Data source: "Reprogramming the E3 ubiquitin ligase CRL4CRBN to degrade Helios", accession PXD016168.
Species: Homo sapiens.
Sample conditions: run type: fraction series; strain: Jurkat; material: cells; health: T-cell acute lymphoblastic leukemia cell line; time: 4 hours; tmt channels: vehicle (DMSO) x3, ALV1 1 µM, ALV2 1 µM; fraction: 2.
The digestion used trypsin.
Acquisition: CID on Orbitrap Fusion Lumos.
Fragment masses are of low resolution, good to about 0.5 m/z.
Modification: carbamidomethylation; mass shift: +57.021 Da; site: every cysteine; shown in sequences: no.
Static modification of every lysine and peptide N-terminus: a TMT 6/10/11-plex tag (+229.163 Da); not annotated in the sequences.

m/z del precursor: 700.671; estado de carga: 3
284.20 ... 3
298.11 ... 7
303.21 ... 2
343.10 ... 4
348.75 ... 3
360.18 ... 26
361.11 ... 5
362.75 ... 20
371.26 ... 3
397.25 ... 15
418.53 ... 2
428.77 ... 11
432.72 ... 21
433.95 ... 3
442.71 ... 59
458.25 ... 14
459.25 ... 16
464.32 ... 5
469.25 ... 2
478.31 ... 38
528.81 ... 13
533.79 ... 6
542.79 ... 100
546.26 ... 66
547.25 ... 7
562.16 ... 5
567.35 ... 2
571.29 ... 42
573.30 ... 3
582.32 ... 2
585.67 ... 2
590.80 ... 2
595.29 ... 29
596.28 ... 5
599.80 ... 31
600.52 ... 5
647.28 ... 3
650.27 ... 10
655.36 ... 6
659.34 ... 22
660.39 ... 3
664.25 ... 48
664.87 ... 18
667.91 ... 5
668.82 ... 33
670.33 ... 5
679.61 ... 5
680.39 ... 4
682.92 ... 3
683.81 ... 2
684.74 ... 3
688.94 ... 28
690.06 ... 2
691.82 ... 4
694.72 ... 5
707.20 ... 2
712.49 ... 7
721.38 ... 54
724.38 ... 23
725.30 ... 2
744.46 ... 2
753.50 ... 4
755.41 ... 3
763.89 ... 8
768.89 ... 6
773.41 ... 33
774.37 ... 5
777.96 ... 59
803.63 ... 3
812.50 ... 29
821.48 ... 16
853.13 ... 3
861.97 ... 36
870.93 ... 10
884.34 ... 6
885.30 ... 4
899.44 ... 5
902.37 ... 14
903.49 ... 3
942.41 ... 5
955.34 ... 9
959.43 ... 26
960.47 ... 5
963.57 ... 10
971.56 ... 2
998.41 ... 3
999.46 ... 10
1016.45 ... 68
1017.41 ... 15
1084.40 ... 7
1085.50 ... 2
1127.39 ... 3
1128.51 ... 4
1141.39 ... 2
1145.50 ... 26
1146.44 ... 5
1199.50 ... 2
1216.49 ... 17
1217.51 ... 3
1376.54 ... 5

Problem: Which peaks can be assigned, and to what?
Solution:
303.21 → y2 +QR
360.18 → y3 +G
459.25 → y4 +V
546.26 → y5 +S
659.34 → y6 +L
773.41 → y7 +N
902.37 → y8 +E
959.43 → y9 +G
1016.45 → y10 +G
1145.50 → y11 +E
573.30 → y11^2
1216.49 → y12 +A
1376.54 → y13 +C
688.94 → y13^2
458.25 → b2 +LD
595.29 → b3 +H
298.11 → b3^2
724.38 → b4 +E
362.75 → b4^2
884.34 → b5 +C
442.71 → b5^2
955.34 → b6 +A
478.31 → b6^2
1084.40 → b7 +E
542.79 → b7^2
1141.39 → b8 +G
571.29 → b8^2
599.80 → b9^2 +G
664.25 → b10^2 +E
721.38 → b11^2 +N
777.96 → b12^2 +L
821.48 → b13^2 +S
870.93 → b14^2 +V
899.44 → b15^2 +G
963.57 → b16^2 +Q
755.41 → y7-H2O
998.41 → y10-H2O
999.46 → y10-NH3
1128.51 → y11-NH3
812.50 → b13-H2O^2
861.97 → b14-H2O^2
567.35 → a3
361.11 → y3 13C
547.25 → y5 13C
596.28 → b3 13C
660.39 → y6 13C
725.30 → b4 13C
774.37 → y7 13C
885.30 → b5 13C
903.49 → y8 13C
960.47 → y9 13C
1017.41 → y10 13C
1085.50 → b7 13C
1146.44 → y11 13C
1217.51 → y12 13C

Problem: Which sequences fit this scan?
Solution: LDHECAEGGENLSVGQR
Confidence: 0.99
Next best: nothing close